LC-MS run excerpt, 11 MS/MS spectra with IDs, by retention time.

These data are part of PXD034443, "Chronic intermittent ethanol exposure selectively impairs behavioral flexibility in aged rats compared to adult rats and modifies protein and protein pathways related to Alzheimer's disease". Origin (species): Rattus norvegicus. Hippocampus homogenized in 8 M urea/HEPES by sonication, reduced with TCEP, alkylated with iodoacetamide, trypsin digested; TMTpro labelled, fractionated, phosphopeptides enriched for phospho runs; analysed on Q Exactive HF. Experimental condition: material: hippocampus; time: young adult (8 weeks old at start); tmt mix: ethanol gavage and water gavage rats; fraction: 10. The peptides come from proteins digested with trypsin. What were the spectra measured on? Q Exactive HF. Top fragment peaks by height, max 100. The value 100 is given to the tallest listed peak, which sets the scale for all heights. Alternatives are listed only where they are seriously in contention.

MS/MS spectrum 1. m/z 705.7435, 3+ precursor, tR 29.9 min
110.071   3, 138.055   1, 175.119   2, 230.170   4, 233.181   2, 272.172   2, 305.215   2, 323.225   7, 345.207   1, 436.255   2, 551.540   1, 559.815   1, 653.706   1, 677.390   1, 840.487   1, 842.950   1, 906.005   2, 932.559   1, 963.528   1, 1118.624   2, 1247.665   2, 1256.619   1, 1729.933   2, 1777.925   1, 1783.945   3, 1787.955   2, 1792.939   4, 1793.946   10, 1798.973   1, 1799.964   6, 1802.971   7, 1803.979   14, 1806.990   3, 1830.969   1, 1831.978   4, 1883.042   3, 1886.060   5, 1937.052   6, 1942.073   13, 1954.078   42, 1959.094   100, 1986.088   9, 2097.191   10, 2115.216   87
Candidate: [TMTpro]-MK[TMTpro]EGENNK[TMTpro]PR
Estimated confidence: 90%
Modifications: a TMTpro tag on the N-terminus, a TMTpro tag on K2 and a TMTpro tag on K8
Share of listed intensity explained: 27%
Backbone bonds with an ion: 6 of 9
Organism: Rattus norvegicus
Precursor neutral mass: 2114.209 Da
Interpreted peaks: 175.119 is y1; 272.172 is y2; 932.559 is y5; 1118.624 is y7; 559.815 is y7^2+; 1247.665 is y8; 840.487 is y9^2+; 436.255 is b1; 2115.216 is precursor; 305.215 is cleaved tag

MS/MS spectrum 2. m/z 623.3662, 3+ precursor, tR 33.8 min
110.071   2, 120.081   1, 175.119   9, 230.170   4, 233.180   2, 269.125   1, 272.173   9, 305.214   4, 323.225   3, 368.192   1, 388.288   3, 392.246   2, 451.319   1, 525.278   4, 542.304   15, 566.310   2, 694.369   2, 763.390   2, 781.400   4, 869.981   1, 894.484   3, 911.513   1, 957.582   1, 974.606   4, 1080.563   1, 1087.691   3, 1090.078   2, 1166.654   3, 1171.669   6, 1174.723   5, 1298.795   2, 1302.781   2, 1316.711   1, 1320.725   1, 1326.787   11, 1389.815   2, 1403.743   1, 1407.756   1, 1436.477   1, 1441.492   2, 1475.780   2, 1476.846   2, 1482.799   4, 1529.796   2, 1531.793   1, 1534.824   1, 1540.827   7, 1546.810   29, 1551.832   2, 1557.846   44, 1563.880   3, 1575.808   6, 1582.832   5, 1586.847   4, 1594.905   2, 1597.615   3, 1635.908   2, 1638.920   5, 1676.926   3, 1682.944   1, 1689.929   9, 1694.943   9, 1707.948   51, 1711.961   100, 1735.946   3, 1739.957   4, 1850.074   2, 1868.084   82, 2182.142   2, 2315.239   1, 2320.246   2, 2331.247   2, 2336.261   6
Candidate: [TMTpro]-SSSQSIK[TMTpro]PGNVR
Estimated confidence: 90%
Modifications: a TMTpro tag on the N-terminus and a TMTpro tag on K7
Share of listed intensity explained: 31%
Backbone bonds with an ion: 9 of 11
Organism: Rattus norvegicus
Precursor neutral mass: 1867.077 Da
Interpreted peaks: 175.119 is y1; 542.304 is y5; 974.606 is y6; 1087.691 is y7; 1174.723 is y8; 1302.781 is y9; 1389.815 is y10; 1476.846 is y11; 392.246 is b1; 566.310 is b3; 694.369 is b4; 781.400 is b5; 894.484 is b6; 1326.787 is b7; 1594.905 is b10; 525.278 is y5-NH3; 957.582 is y6-NH3; 763.390 is b5-H2O; 1298.795 is a7; 1868.084 is precursor; 305.214 is cleaved tag

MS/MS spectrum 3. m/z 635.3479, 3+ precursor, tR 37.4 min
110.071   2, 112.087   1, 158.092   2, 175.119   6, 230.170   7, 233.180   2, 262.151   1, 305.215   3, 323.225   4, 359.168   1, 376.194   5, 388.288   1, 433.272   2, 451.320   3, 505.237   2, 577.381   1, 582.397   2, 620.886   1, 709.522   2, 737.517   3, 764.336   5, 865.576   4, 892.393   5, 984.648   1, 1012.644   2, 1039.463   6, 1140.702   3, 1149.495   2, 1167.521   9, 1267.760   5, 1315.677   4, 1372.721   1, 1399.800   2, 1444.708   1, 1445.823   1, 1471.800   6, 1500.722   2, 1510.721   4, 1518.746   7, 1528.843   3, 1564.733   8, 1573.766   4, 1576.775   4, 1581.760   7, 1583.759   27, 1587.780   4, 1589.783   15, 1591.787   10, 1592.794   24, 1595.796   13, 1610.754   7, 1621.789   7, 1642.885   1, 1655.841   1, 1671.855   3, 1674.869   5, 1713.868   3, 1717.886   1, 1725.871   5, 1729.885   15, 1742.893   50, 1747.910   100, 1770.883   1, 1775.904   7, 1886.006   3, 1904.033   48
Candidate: [TMTpro]-K[TMTpro]QFQQMENSR
Estimated confidence: 99%
Modifications: a TMTpro tag on the N-terminus and a TMTpro tag on K1
Share of listed intensity explained: 23%
Backbone bonds with an ion: 8 of 9
Precursor neutral mass: 1903.022 Da
Interpreted peaks: 175.119 is y1; 262.151 is y2; 376.194 is y3; 505.237 is y4; 764.336 is y6; 892.393 is y7; 1039.463 is y8; 1167.521 is y9; 737.517 is b1; 865.576 is b2; 1012.644 is b3; 1140.702 is b4; 1399.800 is b6; 1528.843 is b7; 1642.885 is b8; 158.092 is y1-NH3; 359.168 is y3-NH3; 709.522 is a1; 984.648 is a3; 1904.033 is precursor; 112.087 is R-NH3 immonium; 305.215 is cleaved tag

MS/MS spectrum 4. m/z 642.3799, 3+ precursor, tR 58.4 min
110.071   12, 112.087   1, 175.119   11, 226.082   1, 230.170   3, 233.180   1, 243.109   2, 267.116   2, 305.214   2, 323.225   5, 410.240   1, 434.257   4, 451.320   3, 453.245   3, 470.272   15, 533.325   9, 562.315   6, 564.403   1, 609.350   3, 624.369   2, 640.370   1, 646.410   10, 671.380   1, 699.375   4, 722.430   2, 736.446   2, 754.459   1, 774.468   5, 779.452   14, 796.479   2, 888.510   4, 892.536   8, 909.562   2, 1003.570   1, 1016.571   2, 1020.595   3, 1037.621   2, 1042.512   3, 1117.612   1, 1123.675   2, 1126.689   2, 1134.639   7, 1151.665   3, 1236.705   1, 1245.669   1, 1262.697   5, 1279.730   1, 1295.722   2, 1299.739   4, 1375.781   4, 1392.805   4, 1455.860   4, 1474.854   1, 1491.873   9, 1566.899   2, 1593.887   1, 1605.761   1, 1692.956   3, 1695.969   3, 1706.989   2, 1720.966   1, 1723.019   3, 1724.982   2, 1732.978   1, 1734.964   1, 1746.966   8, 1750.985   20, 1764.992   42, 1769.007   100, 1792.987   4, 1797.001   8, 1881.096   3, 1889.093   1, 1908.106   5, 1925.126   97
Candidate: [TMTpro]-EVLQNQLGIRPPTR
Estimated confidence: 99%
Modifications: a TMTpro tag on the N-terminus
Share of listed intensity explained: 46%
Backbone bonds with an ion: 9 of 13
Precursor neutral mass: 1924.118 Da
Interpreted peaks: 175.119 is y1; 470.272 is y4; 796.479 is y7; 909.562 is y8; 1037.621 is y9; 1151.665 is y10; 1279.730 is y11; 640.370 is y11^2+; 1392.805 is y12; 1491.873 is y13; 434.257 is b1; 533.325 is b2; 646.410 is b3; 774.468 is b4; 888.510 is b5; 1016.571 is b6; 1455.860 is b10; 453.245 is y4-NH3; 609.350 is y5-NH3; 722.430 is y6-NH3; 779.452 is y7-NH3; 892.536 is y8-NH3; 1020.595 is y9-NH3; 1134.639 is y10-NH3; 1262.697 is y11-NH3; 1375.781 is y12-NH3; 1474.854 is y13-NH3; 1925.126 is precursor; 112.087 is R-NH3 immonium; 305.214 is cleaved tag

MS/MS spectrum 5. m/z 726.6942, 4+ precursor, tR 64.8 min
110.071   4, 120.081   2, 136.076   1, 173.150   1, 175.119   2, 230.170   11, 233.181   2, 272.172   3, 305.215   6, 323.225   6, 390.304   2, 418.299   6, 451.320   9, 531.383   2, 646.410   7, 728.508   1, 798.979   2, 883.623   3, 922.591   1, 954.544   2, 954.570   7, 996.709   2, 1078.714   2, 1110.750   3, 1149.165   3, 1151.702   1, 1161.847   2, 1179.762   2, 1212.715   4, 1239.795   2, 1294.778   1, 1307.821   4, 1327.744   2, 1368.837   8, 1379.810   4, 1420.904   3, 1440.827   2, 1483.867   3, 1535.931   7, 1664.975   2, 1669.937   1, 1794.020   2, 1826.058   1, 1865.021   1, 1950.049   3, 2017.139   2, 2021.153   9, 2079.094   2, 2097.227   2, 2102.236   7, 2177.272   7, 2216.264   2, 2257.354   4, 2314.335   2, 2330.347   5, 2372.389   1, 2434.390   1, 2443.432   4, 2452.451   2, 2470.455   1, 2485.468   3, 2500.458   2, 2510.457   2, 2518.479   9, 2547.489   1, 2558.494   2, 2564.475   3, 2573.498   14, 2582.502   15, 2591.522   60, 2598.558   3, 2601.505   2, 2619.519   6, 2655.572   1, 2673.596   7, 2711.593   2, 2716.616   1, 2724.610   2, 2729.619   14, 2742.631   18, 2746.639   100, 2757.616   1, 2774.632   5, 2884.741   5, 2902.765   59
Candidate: [TMTpro]-IIDK[TMTpro]TQLDEENLK[TMTpro]K[TMTpro]
Estimated confidence: 99%
Modifications: a TMTpro tag on the N-terminus, a TMTpro tag on K4, a TMTpro tag on K13 and a TMTpro tag on K14
Share of listed intensity explained: 16%
Backbone bonds with an ion: 13 of 13
Organism: Rattus norvegicus
Precursor neutral mass: 2902.748 Da
Interpreted peaks: 451.320 is y1; 883.623 is y2; 996.709 is y3; 1110.750 is y4; 1239.795 is y5; 1368.837 is y6; 1483.867 is y7; 798.979 is y8^2+; 1826.058 is y10; 418.299 is b1; 531.383 is b2; 646.410 is b3; 1078.714 is b4; 1179.762 is b5; 1307.821 is b6; 1420.904 is b7; 1535.931 is b8; 1664.975 is b9; 1794.020 is b10; 2021.153 is b12; 390.304 is a1; 305.215 is cleaved tag

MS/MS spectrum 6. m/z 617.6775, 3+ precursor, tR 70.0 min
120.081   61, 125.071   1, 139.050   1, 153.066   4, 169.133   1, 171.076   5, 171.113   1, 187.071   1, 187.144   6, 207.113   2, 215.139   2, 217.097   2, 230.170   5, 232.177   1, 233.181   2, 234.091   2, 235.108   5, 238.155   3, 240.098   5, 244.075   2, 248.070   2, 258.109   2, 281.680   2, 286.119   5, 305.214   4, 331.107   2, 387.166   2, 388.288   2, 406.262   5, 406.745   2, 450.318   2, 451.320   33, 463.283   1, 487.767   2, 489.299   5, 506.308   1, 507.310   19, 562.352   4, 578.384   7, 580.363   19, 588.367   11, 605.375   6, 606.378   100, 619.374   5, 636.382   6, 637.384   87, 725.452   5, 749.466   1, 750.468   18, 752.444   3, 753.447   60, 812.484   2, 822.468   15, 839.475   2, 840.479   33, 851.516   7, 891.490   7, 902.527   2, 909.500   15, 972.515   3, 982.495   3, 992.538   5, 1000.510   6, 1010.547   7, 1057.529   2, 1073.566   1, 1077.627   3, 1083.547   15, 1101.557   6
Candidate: [TMTpro]-TTVFSC[Carbamidomethyl]TLGEK[TMTpro]
Estimated confidence: 99%
Modifications: a TMTpro tag on the N-terminus, carbamidomethylation on C6 and a TMTpro tag on K11
Share of listed intensity explained: 83%
Backbone bonds with an ion: 10 of 10
Organism: Rattus norvegicus
Precursor neutral mass: 1850.011 Da
Interpreted peaks: 451.320 is y1; 580.363 is y2; 637.384 is y3; 750.468 is y4; 851.516 is y5; 406.262 is b1; 507.310 is b2; 606.378 is b3; 753.447 is b4; 840.479 is b5; 1000.510 is b6; 1101.557 is b7; 562.352 is y2-H2O; 281.680 is y2-H2O^2+; 619.374 is y3-H2O; 489.299 is b2-H2O; 588.367 is b3-H2O; 822.468 is b5-H2O; 982.495 is b6-H2O; 1083.547 is b7-H2O; 578.384 is a3; 725.452 is a4; 812.484 is a5; 972.515 is a6; 1073.566 is a7; 171.113 is internal LG; 187.071 is internal GE; 187.144 is internal TL-CO; 207.113 is internal FS-CO; 215.139 is internal TL; 217.097 is internal FS-H2O; 235.108 is internal FS; 248.070 is internal SC[Carbamidomethyl]; 120.081 is F immonium; 305.214 is cleaved tag

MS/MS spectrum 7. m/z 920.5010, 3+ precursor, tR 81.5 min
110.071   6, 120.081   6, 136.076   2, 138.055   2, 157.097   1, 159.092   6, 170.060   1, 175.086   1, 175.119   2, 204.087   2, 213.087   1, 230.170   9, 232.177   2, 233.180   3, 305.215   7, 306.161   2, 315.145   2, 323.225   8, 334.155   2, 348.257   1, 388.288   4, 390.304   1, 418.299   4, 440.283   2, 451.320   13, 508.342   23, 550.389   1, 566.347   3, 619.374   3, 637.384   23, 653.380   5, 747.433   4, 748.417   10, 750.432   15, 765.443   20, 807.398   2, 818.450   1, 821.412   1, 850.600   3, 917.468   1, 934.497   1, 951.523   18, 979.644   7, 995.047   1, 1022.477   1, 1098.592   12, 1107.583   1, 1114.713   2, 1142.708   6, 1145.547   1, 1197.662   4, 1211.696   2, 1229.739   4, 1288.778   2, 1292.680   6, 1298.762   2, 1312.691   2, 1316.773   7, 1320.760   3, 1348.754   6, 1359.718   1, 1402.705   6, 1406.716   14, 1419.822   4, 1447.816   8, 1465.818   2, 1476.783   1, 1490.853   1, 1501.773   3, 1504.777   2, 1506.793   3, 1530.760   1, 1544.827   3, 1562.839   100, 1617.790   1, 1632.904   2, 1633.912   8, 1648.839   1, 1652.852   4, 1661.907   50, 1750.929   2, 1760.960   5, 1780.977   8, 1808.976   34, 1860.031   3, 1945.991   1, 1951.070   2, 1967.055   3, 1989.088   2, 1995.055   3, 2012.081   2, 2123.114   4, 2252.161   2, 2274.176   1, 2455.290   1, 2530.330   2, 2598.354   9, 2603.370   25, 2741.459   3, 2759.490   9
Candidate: [TMTpro]-LK[TMTpro]EYSSMDVFWQEGK[TMTpro]
Estimated confidence: 99%
Modifications: a TMTpro tag on the N-terminus, a TMTpro tag on K2 and a TMTpro tag on K15
Share of listed intensity explained: 69%
Backbone bonds with an ion: 14 of 14
Organism: Rattus norvegicus
Precursor neutral mass: 2758.481 Da
Interpreted peaks: 451.320 is y1; 508.342 is y2; 637.384 is y3; 765.443 is y4; 951.523 is y5; 1098.592 is y6; 1197.662 is y7; 1312.691 is y8; 1530.760 is y10; 1617.790 is y11; 418.299 is b1; 850.600 is b2; 979.644 is b3; 1142.708 is b4; 1229.739 is b5; 1316.773 is b6; 1447.816 is b7; 1562.839 is b8; 1661.907 is b9; 1808.976 is b10; 1995.055 is b11; 2123.114 is b12; 2252.161 is b13; 619.374 is y3-H2O; 747.433 is y4-H2O; 748.417 is y4-NH3; 934.497 is y5-NH3; 1298.762 is b6-H2O; 1544.827 is b8-H2O; 390.304 is a1; 1114.713 is a4; 1288.778 is a6; 1419.822 is a7; 1633.912 is a9; 1780.977 is a10; 1967.055 is a11; 2759.490 is precursor; 306.161 is internal FW-CO; 315.145 is internal WQ; 334.155 is internal FW; 120.081 is F immonium; 136.076 is Y immonium; 159.092 is W immonium; 305.215 is cleaved tag

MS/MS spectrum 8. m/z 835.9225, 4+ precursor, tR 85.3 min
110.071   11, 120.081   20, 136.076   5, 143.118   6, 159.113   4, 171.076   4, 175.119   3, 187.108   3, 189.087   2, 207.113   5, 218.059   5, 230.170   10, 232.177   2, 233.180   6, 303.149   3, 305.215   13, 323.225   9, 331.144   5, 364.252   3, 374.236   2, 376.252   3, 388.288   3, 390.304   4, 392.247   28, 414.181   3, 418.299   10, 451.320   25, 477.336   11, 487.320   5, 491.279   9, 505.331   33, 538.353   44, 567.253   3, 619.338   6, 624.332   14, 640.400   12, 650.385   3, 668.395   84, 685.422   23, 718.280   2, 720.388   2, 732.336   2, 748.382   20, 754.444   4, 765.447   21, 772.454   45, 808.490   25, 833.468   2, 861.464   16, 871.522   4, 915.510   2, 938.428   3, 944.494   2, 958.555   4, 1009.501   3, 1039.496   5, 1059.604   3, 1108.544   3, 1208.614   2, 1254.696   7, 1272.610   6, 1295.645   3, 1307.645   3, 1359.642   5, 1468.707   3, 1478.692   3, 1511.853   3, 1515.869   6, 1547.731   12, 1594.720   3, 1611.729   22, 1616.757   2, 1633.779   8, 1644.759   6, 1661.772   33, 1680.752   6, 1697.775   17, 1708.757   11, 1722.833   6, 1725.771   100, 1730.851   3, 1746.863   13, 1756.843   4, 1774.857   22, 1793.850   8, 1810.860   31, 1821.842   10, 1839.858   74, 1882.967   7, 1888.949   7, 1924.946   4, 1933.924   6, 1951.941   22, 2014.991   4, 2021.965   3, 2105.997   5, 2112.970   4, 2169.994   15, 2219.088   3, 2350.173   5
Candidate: [TMTpro]-ADQELM[Oxidation]TYSHDNIIC[Carbamidomethyl]GITSVSFSK[TMTpro]
Estimated confidence: 99%
Modifications: a TMTpro tag on the N-terminus, oxidation on M6, carbamidomethylation on C15 and a TMTpro tag on K24
Share of listed intensity explained: 57%
Backbone bonds with an ion: 17 of 23
Organism: Rattus norvegicus
Precursor neutral mass: 3339.661 Da
Interpreted peaks: 451.320 is y1; 538.353 is y2; 685.422 is y3; 772.454 is y4; 871.522 is y5; 958.555 is y6; 1059.604 is y7; 376.252 is b1; 491.279 is b2; 619.338 is b3; 748.382 is b4; 861.464 is b5; 1272.610 is b8; 1359.642 is b9; 1611.729 is b11; 1725.771 is b12; 1951.941 is b14; 668.395 is y3-NH3; 754.444 is y4-H2O; 1208.614 is b8-CH4SO; 1295.645 is b9-CH4SO; 1478.692 is b10-H2O; 1547.731 is b11-CH4SO; 1661.772 is b12-CH4SO; 1708.757 is b12-NH3; 1774.857 is b13-CH4SO; 1821.842 is b13-NH3; 1933.924 is b14-H2O; 720.388 is a4; 833.468 is a5; 1697.775 is a12; 159.113 is internal SV-CO; 171.076 is internal TS-H2O; 187.108 is internal SV; 189.087 is internal TS; 218.059 is internal C[Carbamidomethyl]G; 331.144 is internal IC[Carbamidomethyl]G; 110.071 is H immonium; 120.081 is F immonium; 136.076 is Y immonium; 305.215 is cleaved tag

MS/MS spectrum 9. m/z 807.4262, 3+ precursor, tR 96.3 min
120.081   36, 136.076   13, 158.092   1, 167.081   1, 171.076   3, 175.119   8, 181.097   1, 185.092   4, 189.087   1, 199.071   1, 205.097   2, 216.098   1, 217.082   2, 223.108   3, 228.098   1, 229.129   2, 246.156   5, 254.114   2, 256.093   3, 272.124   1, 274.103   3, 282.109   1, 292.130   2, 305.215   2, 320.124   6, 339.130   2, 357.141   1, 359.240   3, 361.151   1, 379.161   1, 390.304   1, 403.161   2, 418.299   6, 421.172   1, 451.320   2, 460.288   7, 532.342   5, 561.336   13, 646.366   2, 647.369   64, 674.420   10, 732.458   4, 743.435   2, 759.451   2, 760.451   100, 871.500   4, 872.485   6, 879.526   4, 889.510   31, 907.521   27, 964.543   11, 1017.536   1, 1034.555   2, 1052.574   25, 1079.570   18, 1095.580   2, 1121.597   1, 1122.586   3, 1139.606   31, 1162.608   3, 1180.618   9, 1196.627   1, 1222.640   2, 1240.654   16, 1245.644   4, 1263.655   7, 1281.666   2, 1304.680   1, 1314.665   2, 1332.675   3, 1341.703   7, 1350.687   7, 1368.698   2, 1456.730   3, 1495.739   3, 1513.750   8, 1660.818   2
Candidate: [TMTpro]-LNDLFGDTTSYQSLTTLAR
Estimated confidence: 99%
Modifications: a TMTpro tag on the N-terminus
Share of listed intensity explained: 93%
Backbone bonds with an ion: 17 of 18
Organism: Rattus norvegicus
Precursor neutral mass: 2419.257 Da
Interpreted peaks: 175.119 is y1; 246.156 is y2; 359.240 is y3; 460.288 is y4; 561.336 is y5; 674.420 is y6; 889.510 is y8; 1052.574 is y9; 1139.606 is y10; 1240.654 is y11; 1341.703 is y12; 1456.730 is y13; 1513.750 is y14; 1660.818 is y15; 418.299 is b1; 532.342 is b2; 647.369 is b3; 760.451 is b4; 907.521 is b5; 964.543 is b6; 1079.570 is b7; 1180.618 is b8; 1281.666 is b9; 1368.698 is b10; 158.092 is y1-NH3; 229.129 is y2-NH3; 871.500 is y8-H2O; 872.485 is y8-NH3; 1034.555 is y9-H2O; 1121.597 is y10-H2O; 1122.586 is y10-NH3; 1222.640 is y11-H2O; 1495.739 is y14-H2O; 1162.608 is b8-H2O; 1263.655 is b9-H2O; 1350.687 is b10-H2O; 390.304 is a1; 732.458 is a4; 879.526 is a5; 171.076 is internal TS-H2O; 189.087 is internal TS; 199.071 is internal DT-H2O; 205.097 is internal FG; 216.098 is internal QS; 217.082 is internal DT; 256.093 is internal GDT-H2O; 274.103 is internal GDT; 292.130 is internal YQ; 320.124 is internal FGD; 361.151 is internal SYQ-H2O; 379.161 is internal SYQ; 421.172 is internal FGDT; 120.081 is F immonium; 136.076 is Y immonium; 305.215 is cleaved tag

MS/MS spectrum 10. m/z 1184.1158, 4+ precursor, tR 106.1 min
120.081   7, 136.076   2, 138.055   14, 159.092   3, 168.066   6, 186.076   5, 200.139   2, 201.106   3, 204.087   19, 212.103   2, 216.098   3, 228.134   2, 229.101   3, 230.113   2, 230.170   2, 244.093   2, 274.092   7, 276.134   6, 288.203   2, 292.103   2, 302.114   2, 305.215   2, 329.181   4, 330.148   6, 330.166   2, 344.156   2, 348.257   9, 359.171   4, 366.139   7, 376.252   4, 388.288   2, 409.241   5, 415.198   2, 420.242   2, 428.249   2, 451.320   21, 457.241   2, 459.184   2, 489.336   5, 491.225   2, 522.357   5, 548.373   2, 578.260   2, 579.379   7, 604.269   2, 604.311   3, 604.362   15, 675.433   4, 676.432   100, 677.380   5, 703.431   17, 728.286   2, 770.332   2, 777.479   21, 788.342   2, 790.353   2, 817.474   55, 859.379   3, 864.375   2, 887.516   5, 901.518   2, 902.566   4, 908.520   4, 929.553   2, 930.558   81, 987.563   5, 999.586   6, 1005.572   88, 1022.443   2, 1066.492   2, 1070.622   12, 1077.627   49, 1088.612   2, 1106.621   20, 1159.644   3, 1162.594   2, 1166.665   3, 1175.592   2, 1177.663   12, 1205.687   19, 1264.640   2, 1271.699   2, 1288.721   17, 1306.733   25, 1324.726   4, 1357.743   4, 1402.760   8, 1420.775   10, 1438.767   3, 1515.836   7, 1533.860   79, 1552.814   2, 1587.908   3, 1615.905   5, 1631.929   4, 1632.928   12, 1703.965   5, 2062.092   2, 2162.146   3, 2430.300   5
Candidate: [TMTpro]-ALDVNIFQTNLVASGANESEIYIWDLNNFATPMTPGAK[TMTpro]
Estimated confidence: 99%
Modifications: a TMTpro tag on the N-terminus and a TMTpro tag on K38
Share of listed intensity explained: 83%
Backbone bonds with an ion: 26 of 37
Organism: Rattus norvegicus
Precursor neutral mass: 4732.434 Da
Interpreted peaks: 451.320 is y1; 522.357 is y2; 579.379 is y3; 676.432 is y4; 777.479 is y5; 908.520 is y6; 1005.572 is y7; 1106.621 is y8; 1177.663 is y9; 1324.726 is y10; 1438.767 is y11; 1552.814 is y12; 376.252 is b1; 489.336 is b2; 604.362 is b3; 703.431 is b4; 817.474 is b5; 930.558 is b6; 1077.627 is b7; 1205.687 is b8; 1306.733 is b9; 1420.775 is b10; 1533.860 is b11; 1632.928 is b12; 1703.965 is b13; 2162.146 is b18; 987.563 is y7-H2O; 1088.612 is y8-H2O; 1159.644 is y9-H2O; 2062.092 is y16-H2O; 1288.721 is b9-H2O; 1402.760 is b10-H2O; 1515.836 is b11-H2O; 1615.905 is b12-NH3; 348.257 is a1; 675.433 is a4; 902.566 is a6; 200.139 is internal NI-CO; 201.106 is internal PM-CO; 212.103 is internal QT-H2O; 216.098 is internal TN; 228.134 is internal NI; 229.101 is internal PM; 230.113 is internal QT; 244.093 is internal NE; 276.134 is internal FQ; 302.114 is internal WD; 329.181 is internal TNL; 330.148 is internal TPM; 330.166 is internal SEI; 344.156 is internal QTN; 415.198 is internal IWD; 428.249 is internal TNLV; 457.241 is internal QTNL; 491.225 is internal FQTN; 578.260 is internal YIWD; 120.081 is F immonium; 136.076 is Y immonium; 159.092 is W immonium; 305.215 is cleaved tag

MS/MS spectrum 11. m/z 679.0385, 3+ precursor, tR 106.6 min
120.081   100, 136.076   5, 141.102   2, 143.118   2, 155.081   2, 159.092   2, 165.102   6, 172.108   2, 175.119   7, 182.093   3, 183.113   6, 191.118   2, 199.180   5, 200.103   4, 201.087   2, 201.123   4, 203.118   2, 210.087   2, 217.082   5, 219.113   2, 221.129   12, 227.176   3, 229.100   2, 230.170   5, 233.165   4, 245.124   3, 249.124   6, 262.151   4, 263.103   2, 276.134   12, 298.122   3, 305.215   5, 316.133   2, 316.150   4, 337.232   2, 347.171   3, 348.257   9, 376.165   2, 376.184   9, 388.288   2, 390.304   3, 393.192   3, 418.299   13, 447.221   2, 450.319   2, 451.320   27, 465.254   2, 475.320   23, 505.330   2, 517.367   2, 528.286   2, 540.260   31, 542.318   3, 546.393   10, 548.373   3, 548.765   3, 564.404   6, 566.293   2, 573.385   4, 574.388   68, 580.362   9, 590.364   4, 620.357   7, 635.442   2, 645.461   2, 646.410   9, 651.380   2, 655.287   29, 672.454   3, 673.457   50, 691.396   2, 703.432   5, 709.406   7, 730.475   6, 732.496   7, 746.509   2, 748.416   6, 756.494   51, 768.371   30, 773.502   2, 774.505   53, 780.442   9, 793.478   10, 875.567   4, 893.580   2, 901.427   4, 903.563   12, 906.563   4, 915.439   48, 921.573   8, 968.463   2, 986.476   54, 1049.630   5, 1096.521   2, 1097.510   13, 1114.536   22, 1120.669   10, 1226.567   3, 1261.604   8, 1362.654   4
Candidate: [TMTpro]-LGVVTFQAFIDFMSR
Estimated confidence: 99%
Modifications: a TMTpro tag on the N-terminus
Share of listed intensity explained: 76%
Backbone bonds with an ion: 14 of 14
Organism: Rattus norvegicus
Precursor neutral mass: 2034.094 Da
Interpreted peaks: 175.119 is y1; 262.151 is y2; 393.192 is y3; 540.260 is y4; 655.287 is y5; 768.371 is y6; 915.439 is y7; 986.476 is y8; 1114.536 is y9; 1261.604 is y10; 1362.654 is y11; 418.299 is b1; 475.320 is b2; 574.388 is b3; 673.457 is b4; 774.505 is b5; 921.573 is b6; 1049.630 is b7; 1120.669 is b8; 245.124 is y2-NH3; 376.165 is y3-NH3; 968.463 is y8-H2O; 1096.521 is y9-H2O; 1097.510 is y9-NH3; 548.765 is y9-H2O^2+; 756.494 is b5-H2O; 903.563 is b6-H2O; 390.304 is a1; 546.393 is a3; 645.461 is a4; 746.509 is a5; 893.580 is a6; 172.108 is internal QA-CO; 183.113 is internal VT-H2O; 191.118 is internal AF-CO; 200.103 is internal QA; 201.123 is internal VT; 219.113 is internal AF; 221.129 is internal TF-CO; 249.124 is internal TF; 263.103 is internal DF; 276.134 is internal FQ; 347.171 is internal FQA; 376.184 is internal FID; 447.221 is internal AFID; 120.081 is F immonium; 305.215 is cleaved tag